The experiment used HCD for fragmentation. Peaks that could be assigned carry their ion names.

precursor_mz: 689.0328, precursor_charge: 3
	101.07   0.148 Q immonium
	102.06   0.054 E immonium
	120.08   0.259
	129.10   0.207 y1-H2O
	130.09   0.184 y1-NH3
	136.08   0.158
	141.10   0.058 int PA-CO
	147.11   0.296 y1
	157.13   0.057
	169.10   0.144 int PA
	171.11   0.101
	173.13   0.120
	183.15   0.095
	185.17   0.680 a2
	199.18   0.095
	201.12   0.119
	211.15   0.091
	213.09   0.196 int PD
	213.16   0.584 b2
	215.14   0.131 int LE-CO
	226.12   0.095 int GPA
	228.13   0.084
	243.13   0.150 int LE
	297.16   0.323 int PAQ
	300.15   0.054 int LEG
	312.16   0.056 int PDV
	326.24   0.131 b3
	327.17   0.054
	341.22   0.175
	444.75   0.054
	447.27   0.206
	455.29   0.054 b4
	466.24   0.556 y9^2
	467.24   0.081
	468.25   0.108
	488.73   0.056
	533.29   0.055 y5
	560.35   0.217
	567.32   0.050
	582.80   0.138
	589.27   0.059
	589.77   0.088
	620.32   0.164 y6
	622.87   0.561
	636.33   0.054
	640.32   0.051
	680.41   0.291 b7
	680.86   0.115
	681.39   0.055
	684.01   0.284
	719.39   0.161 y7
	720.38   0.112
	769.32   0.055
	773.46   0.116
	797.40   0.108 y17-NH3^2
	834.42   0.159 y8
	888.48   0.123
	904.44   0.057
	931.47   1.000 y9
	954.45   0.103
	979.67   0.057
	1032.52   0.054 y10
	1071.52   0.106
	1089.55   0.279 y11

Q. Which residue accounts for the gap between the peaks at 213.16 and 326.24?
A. The gap equals 113.08 and corresponds to leucine or isoleucine (L/I), which has a residue mass of 113.08.

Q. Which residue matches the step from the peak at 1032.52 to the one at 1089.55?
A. The spacing of 57.03 matches glycine (G), whose residue mass is 57.02.

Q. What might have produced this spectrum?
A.
1. IVLEGPAPAQGTPDVSSALDK [0.99]

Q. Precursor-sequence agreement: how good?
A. Error in ppm: +1.3 (calculated m/z 689.0319).

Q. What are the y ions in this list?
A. y1, y5, y6, y7, y8, y9, y10 and y11.

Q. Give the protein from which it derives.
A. Apolipoprotein C-I (APOC1, P02654), residues 16 to 36.